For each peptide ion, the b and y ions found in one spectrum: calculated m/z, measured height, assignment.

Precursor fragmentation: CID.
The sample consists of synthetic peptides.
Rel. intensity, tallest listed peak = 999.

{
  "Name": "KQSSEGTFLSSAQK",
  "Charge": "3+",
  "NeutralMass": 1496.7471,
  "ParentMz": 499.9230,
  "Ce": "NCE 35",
  "data": {"147.113": [19, "y1"],"216.116": [6, "b4 2+"],"217.124": [5, "y4 2+"],"257.161": [17, "b2"],"260.640": [50, "y5 2+"],"275.171": [21, "y2"],"280.637": [8, "b5 2+"],"309.148": [8, "b6 2+"],"317.182": [171, "y6 2+"],"344.193": [19, "b3"],"346.208": [82, "y3"],"359.672": [104, "b7 2+"],"390.716": [318, "y7 2+"],"431.225": [13, "b4"],"433.206": [615, "b8 2+"],"433.241": [615, "y4"],"441.240": [40, "y8 2+"],"469.751": [34, "y9 2+"],"489.748": [537, "b9 2+"],"520.273": [999, "y5"],"533.264": [333, "b10 2+"],"534.272": [30, "y10 2+"],"560.267": [41, "b5"],"576.780": [71, "b11 2+"],"577.788": [15, "y11 2+"],"612.299": [74, "b12 2+"],"617.289": [53, "b6"],"621.304": [6, "y12 2+"],"633.357": [527, "y6"],"676.328": [412, "b13 2+"],"685.333": [49, "y13 2+"],"718.337": [214, "b7"],"780.425": [97, "y7"],"865.405": [149, "b8"],"881.473": [2, "y8"],"938.494": [8, "y9"],"978.489": [11, "b9"],"1065.521": [1, "b10"],"1223.590": [1, "b12"]}
}

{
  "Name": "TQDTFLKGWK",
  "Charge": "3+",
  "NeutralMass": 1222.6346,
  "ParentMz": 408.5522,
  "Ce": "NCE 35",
  "data": {"147.113": [5, "y1"],"167.100": [2, "y2 2+"],"230.114": [93, "b2"],"259.658": [8, "y4 2+"],"316.200": [5, "y5 2+"],"333.192": [2, "y2"],"345.140": [23, "b3"],"390.214": [57, "y3"],"417.721": [1, "b7 2+"],"440.258": [70, "y7 2+"],"446.188": [4, "b4"],"446.232": [4, "b8 2+"],"497.771": [999, "y8 2+"],"518.309": [13, "y4"],"539.272": [10, "b9 2+"],"561.801": [213, "y9 2+"],"593.257": [6, "b5"],"631.393": [7, "y5"],"706.341": [3, "b6"],"778.461": [3, "y6"],"834.436": [1, "b7"],"879.509": [2, "y7"],"891.457": [1, "b8"],"994.536": [1, "y8"]}
}

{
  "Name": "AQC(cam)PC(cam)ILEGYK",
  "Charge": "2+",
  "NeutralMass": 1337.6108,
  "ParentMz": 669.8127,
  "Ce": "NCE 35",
  "data": {"200.103": [73, "b2"],"310.176": [7, "y2"],"360.134": [316, "b3"],"361.708": [4, "y6 2+"],"367.198": [49, "y3"],"457.186": [2, "b4"],"490.250": [10, "y8 2+"],"496.240": [58, "y4"],"570.265": [830, "y9 2+"],"609.324": [66, "y5"],"617.217": [16, "b5"],"634.294": [23, "y10 2+"],"722.408": [15, "y6"],"730.301": [37, "b6"],"843.385": [59, "b7"],"882.439": [34, "y7"],"972.428": [73, "b8"],"979.492": [999, "y8"],"1029.449": [7, "b9"],"1139.522": [624, "y9"],"1192.513": [77, "b10"]}
}

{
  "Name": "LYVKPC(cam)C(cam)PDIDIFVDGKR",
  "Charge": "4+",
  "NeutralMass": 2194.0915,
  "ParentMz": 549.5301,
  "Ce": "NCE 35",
  "data": {"175.119": [8, "y1"],"180.621": [3, "y3 2+"],"192.115": [1, "y5 3+"],"238.135": [3, "y4 2+"],"241.138": [2, "y6 3+"],"277.155": [282, "b2"],"287.669": [12, "y5 2+"],"301.189": [1, "b5 2+"],"303.214": [5, "y2"],"354.870": [6, "y9 3+"],"360.235": [26, "y3"],"361.203": [27, "y6 2+"],"376.223": [35, "b3"],"381.204": [11, "b6 2+"],"393.212": [4, "y10 3+"],"417.745": [58, "y7 2+"],"425.563": [81, "y11 3+"],"461.220": [56, "b7 2+"],"475.259": [73, "y8 2+"],"475.262": [73, "y4"],"504.318": [14, "b4"],"532.250": [68, "y13 3+"],"564.601": [229, "y14 3+"],"567.260": [16, "b9 2+"],"574.331": [48, "y5"],"589.314": [25, "y10 2+"],"601.371": [10, "b5"],"607.299": [441, "y15 3+"],"623.802": [11, "b10 2+"],"637.841": [383, "y11 2+"],"674.334": [9, "b17 3+"],"681.315": [44, "b11 2+"],"694.676": [999, "y17 3+"],"717.856": [51, "y12 2+"],"721.399": [41, "y6"],"737.857": [13, "b12 2+"],"761.401": [14, "b6"],"797.871": [13, "y13 2+"],"834.483": [5, "y7"],"846.398": [649, "y14 2+"],"910.445": [9, "y15 2+"],"921.432": [19, "b7"],"946.950": [1, "b16 2+"],"949.510": [6, "y8"],"959.979": [1, "y16 2+"],"1062.594": [1, "y9"],"1361.623": [2, "b11"],"1434.705": [1, "y12"]}
}

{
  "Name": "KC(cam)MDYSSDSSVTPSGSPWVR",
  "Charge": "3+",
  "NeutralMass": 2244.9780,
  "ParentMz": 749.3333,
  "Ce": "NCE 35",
  "data": {"230.637": [16, "y3 2+"],"268.104": [19, "b4 2+"],"274.187": [41, "y2"],"279.163": [20, "y4 2+"],"289.133": [18, "b2"],"349.635": [10, "b5 2+"],"351.190": [11, "y6 2+"],"393.151": [8, "b6 2+"],"420.173": [22, "b3"],"443.233": [652, "y8 2+"],"460.267": [30, "y3"],"493.756": [456, "y9 2+"],"494.181": [456, "b8 2+"],"535.200": [92, "b4"],"543.291": [49, "y10 2+"],"557.319": [175, "y4"],"581.213": [50, "b10 2+"],"630.323": [155, "y12 2+"],"630.747": [155, "b11 2+"],"644.352": [482, "y5"],"681.271": [792, "b12 2+"],"687.836": [130, "y13 2+"],"698.264": [133, "b5"],"701.373": [149, "y6"],"729.797": [26, "b13 2+"],"731.352": [875, "y14 2+"],"773.313": [92, "b14 2+"],"785.296": [29, "b6"],"788.405": [110, "y7"],"801.824": [73, "b15 2+"],"856.400": [52, "y16 2+"],"872.328": [33, "b7"],"885.458": [999, "y8"],"893.867": [29, "b17 2+"],"913.913": [32, "y17 2+"],"979.433": [46, "y18 2+"],"986.505": [547, "y9"],"986.906": [547, "b18 2+"],"987.355": [227, "b8"],"1036.440": [39, "b19 2+"],"1074.387": [32, "b9"],"1085.574": [41, "y10"],"1161.419": [38, "b10"],"1172.606": [9, "y11"],"1259.638": [16, "y12"],"1260.487": [195, "b11"],"1361.535": [143, "b12"],"1374.665": [3, "y13"],"1689.673": [2, "b16"]}
}